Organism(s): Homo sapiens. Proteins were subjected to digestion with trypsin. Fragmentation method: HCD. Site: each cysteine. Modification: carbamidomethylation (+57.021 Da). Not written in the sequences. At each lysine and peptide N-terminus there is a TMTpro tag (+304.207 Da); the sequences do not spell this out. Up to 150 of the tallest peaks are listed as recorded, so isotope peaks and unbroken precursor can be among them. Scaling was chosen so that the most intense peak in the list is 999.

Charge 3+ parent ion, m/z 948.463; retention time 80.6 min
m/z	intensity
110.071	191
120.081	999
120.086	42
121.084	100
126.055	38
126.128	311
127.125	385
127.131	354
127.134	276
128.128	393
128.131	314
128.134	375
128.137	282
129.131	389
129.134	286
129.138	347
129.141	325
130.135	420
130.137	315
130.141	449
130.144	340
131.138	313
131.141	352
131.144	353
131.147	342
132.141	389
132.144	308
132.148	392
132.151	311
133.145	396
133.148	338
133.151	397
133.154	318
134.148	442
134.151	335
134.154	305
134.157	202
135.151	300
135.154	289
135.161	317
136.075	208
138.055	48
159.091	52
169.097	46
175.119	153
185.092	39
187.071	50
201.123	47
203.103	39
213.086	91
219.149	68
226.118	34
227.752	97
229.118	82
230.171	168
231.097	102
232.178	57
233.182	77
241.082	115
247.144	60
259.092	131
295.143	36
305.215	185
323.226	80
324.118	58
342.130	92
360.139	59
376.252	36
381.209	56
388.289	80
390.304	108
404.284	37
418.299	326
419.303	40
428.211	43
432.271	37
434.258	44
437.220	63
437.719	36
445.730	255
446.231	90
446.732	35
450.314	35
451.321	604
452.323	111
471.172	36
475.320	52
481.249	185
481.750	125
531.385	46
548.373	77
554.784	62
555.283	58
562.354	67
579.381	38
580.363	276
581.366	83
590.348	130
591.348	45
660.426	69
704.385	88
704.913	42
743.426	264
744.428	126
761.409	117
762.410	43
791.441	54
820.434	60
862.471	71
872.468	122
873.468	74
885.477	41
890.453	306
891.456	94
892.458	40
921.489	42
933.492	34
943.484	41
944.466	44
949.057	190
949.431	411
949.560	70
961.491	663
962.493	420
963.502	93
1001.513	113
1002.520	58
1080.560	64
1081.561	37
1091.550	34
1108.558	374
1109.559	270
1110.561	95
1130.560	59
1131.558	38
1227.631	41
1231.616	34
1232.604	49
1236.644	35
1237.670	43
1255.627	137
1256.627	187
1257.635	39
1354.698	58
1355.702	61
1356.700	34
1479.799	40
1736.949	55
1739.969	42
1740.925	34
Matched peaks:
m/z 451.321: y1
m/z 580.363: y2
m/z 743.426: y3
m/z 872.468: y4
m/z 1001.513: y5
m/z 1130.560: y6
m/z 418.299: b1
m/z 475.320: b2
m/z 590.348: b3
m/z 704.385: b4
m/z 761.409: b5
m/z 890.453: b6
m/z 961.491: b7
m/z 1108.558: b8
m/z 1255.627: b9
m/z 1354.698: b10
m/z 943.484: b7-18
m/z 944.466: b7-17
m/z 390.304: a1
m/z 562.354: a3
m/z 933.492: a7
m/z 1080.560: a8
m/z 1227.631: a9
m/z 187.071: internal GE
m/z 201.123: internal VE-28
m/z 203.103: internal ET-28
m/z 213.086: internal ET-18
m/z 219.149: internal FV-28
m/z 229.118: internal VE
m/z 231.097: internal ET
m/z 241.082: internal EE-18
m/z 247.144: internal FV
m/z 259.092: internal EE
m/z 295.143: internal FF
m/z 342.130: internal EET-18
m/z 360.139: internal EET
m/z 120.081: Imm-F
m/z 136.075: Imm-Y
m/z 305.215: intact tag
m/z 126.128: reporter ion
m/z 127.125: reporter ion
m/z 127.131: reporter ion
m/z 127.134: reporter ion
m/z 128.128: reporter ion
m/z 128.131: reporter ion
m/z 128.134: reporter ion
m/z 128.137: reporter ion
m/z 129.131: reporter ion
m/z 129.134: reporter ion
m/z 129.138: reporter ion
m/z 129.141: reporter ion
m/z 130.135: reporter ion
m/z 130.137: reporter ion
m/z 130.141: reporter ion
m/z 130.144: reporter ion
m/z 131.138: reporter ion
m/z 131.141: reporter ion
m/z 131.144: reporter ion
m/z 131.147: reporter ion
m/z 132.141: reporter ion
m/z 132.144: reporter ion
m/z 132.148: reporter ion
m/z 132.151: reporter ion
m/z 133.145: reporter ion
m/z 133.148: reporter ion
m/z 133.151: reporter ion
m/z 133.154: reporter ion
m/z 134.148: reporter ion
m/z 134.151: reporter ion
m/z 134.154: reporter ion
m/z 134.157: reporter ion
m/z 135.151: reporter ion
m/z 135.154: reporter ion
m/z 135.161: reporter ion
m/z 121.084: Imm-F+i
m/z 419.303: b1+i
m/z 452.323: y1+i
m/z 581.366: y2+i
m/z 591.348: b3+i
m/z 744.428: y3+i
m/z 762.410: b5+i
m/z 873.468: y4+i
m/z 891.456: b6+i
m/z 892.458: b6+2i
m/z 962.493: b7+i
m/z 963.502: b7+2i
m/z 1002.520: y5+i
m/z 1081.561: a8+i
m/z 1109.559: b8+i
m/z 1110.561: b8+2i
m/z 1131.558: y6+i
m/z 1256.627: b9+i
m/z 1257.635: b9+2i
m/z 1355.702: b10+i
m/z 1356.700: b10+2i
Putative peptide: LGDNGEAFFVEETEEEYEK
P(correct): 99%
Other candidates: none
PTMs: only the fixed ones; Matched intensity: 83%; Backbone bonds with an ion: 16 of 18; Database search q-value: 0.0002; Protein match: Phosphatidate phosphatase LPIN2 (LPIN2, Q92539); Organism: Homo sapiens; Residues whose order the peaks leave open: E11-T13